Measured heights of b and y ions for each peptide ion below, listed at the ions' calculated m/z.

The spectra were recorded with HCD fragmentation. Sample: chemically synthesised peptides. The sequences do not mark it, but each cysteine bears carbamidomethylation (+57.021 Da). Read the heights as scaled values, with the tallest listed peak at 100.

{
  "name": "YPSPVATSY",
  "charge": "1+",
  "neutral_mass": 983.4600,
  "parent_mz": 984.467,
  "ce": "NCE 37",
  "peakList": [[182.081,19,"y1+"],[261.123,100,"b2+"],[269.113,59,"y2+"],[348.155,94,"b3+"],[370.161,8,"y3+"],[441.198,5,"y4+"],[445.208,29,"b4+"],[540.266,1,"y5+"],[544.277,14,"b5+"],[615.314,6,"b6+"],[637.319,13,"y6+"],[716.361,1,"b7+"],[724.351,1,"y7+"],[803.393,1,"b8+"],[821.404,1,"y8+"]]
}

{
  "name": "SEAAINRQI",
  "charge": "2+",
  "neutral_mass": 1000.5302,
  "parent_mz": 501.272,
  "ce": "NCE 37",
  "peakList": [[132.102,2,"y1+"],[217.082,100,"b2+"],[260.160,3,"y2+"],[288.119,46,"b3+"],[322.198,1,"y5++"],[359.156,9,"b4+"],[416.262,8,"y3+"],[530.305,59,"y4+"],[643.389,51,"y5+"],[714.426,49,"y6+"],[742.384,2,"b7+"],[785.463,79,"y7+"],[870.443,1,"b8+"],[914.505,1,"y8+"]]
}

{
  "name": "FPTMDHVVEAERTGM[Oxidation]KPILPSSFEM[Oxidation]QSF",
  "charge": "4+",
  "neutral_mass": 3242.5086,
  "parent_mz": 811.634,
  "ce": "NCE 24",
  "peakList": [[166.086,70,"y1+"],[245.128,19,"b2+"],[253.118,100,"y2+"],[381.177,17,"y3+"],[528.212,11,"y4+"],[528.745,13,"b9++"],[686.005,14,"b18+++"],[723.699,34,"b19+++"],[756.050,8,"b20+++"],[757.359,10,"b13++"],[763.882,9,"y13++"],[828.371,13,"b7+"],[863.094,14,"b23+++"],[906.109,36,"b24+++"],[923.435,11,"b16++"],[955.120,18,"b25+++"],[997.807,39,"b26+++"],[1000.470,9,"y26+++"],[1028.503,15,"b18++"],[1056.482,8,"b9+"],[1085.045,16,"b19++"]]
}